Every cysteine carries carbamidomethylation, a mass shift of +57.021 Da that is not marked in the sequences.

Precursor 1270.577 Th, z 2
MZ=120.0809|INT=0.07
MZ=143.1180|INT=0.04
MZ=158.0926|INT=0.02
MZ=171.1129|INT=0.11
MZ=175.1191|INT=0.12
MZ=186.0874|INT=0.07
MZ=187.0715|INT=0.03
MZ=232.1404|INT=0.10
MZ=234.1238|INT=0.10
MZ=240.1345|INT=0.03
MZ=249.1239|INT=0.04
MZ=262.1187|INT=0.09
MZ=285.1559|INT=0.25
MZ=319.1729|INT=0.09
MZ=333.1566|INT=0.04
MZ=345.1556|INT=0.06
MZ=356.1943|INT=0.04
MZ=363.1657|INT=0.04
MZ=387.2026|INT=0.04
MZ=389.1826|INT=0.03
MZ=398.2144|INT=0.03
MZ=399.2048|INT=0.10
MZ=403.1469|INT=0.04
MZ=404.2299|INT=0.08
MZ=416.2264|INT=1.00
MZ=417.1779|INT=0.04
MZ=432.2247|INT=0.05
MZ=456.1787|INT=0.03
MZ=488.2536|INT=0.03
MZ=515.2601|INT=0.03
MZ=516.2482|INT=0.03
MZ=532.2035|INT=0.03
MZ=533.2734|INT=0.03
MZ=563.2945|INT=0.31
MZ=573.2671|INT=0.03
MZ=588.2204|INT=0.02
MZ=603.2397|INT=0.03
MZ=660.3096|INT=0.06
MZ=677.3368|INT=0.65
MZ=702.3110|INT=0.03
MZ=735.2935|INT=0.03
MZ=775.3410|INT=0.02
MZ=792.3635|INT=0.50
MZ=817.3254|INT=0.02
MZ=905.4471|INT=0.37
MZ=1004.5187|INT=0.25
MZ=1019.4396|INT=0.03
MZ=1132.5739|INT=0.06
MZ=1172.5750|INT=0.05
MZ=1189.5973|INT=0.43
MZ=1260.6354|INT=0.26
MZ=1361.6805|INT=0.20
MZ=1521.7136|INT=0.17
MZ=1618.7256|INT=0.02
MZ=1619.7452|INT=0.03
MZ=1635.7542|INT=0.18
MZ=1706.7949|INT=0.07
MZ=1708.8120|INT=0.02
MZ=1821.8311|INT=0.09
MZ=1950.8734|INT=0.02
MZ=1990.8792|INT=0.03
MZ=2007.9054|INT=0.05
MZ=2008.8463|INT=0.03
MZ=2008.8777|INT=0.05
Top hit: VANFTGEDANCTAGQVIDNFPSGR
Confidence: near certain
Mods: only the fixed ones
Molecular formula: C106H162N32O39S
Explained intensity: 91%
Backbone bonds with an ion: 22 of 23
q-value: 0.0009
Order not shown by the fragments: V1-A2
Explained peaks: 416.2264 y_4+, 677.3368 y_6+, 792.3635 y_7+, 1189.5973 y_11+, 905.4471 y_8+, 563.2945 y_5+, 1260.6354 y_12+, 285.1559 b_3+, 1004.5187 y_9+, 1361.6805 y_13+, 1635.7542 y_15+, 1521.7136 y_14+, 175.1191 y_1+, 171.1129 b_2+, 232.1404 y_2+, 234.1238 int. NF-CO, 262.1187 int. NF, 319.1729 y_3+, 1821.8311 y_17+, 404.2299 a_4+, 120.0809 immonium F, 186.0874 int. AN, 1706.7949 y_16+, 660.3096 y_6-NH3+, 345.1556 int. NFT-H2O, 1132.5739 y_10+, 1172.5750 y_11-NH3+, 432.2247 b_4+, 363.1657 int. NFT, 356.1943 int. AGQV, 333.1566 int. ANF, 249.1239 int. FT, 143.1180 a_2+, 403.1469 int. TGED, 533.2734 b_5+, 398.2144 y_4-H2O+, 515.2601 b_5-H2O+, 702.3110 b_7-NH3+, 187.0715 int. GE, 389.1826 int. FPSG, 1019.4396 b_10+, 573.2671 b_6-NH3+, 516.2482 b_5-NH3+, 1950.8734 y_18+, 158.0926 y_1-NH3+, 775.3410 y_7-NH3+, 1618.7256 y_15-NH3+

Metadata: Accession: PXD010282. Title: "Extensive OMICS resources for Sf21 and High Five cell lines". Organisms in this study: Spodoptera frugiperda and Trichoplusia ni. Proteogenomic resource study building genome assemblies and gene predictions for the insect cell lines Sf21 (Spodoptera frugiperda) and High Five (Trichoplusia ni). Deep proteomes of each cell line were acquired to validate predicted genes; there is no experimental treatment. Recorded for this sample: strain: Sf21; material: cells; extract: tryptic peptides, high pH reversed-phase prefractionated; method: MaxQuant Andromeda peak list, HCD FTMS. The proteins underwent trypsin digestion. Peaks come from MaxQuant's processed lists, in which most multiply charged fragments are given as 1+.